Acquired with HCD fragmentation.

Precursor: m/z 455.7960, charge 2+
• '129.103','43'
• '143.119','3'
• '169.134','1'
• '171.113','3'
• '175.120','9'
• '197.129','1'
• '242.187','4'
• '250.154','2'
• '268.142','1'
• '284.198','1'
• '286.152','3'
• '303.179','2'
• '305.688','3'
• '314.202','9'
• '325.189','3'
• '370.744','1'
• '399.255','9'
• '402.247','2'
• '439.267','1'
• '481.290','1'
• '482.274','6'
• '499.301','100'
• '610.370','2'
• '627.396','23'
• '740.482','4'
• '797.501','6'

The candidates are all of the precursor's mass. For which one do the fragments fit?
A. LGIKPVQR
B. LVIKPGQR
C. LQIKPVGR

A, i.e. LGIKPVQR. Matched fragment ions of the b and y series: 13 for A, 4 for B and 3 for C.

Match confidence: 0.99
Ions assigned: 143.12 -> a2; 169.13 -> int PV-CO; 171.11 -> b2; 175.12 -> y1; 197.13 -> int PV; 242.19 -> int IK; 250.15 -> y4^2; 284.20 -> b3; 286.15 -> y2-NH3; 303.18 -> y2; 305.69 -> y5-NH3^2; 314.20 -> y5^2; 325.19 -> int PVQ; 370.74 -> y6^2; 399.26 -> y7^2; 402.25 -> y3; 481.29 -> y4-H2O; 482.27 -> y4-NH3; 499.30 -> y4; 610.37 -> y5-NH3; 627.40 -> y5; 740.48 -> y6; 797.50 -> y7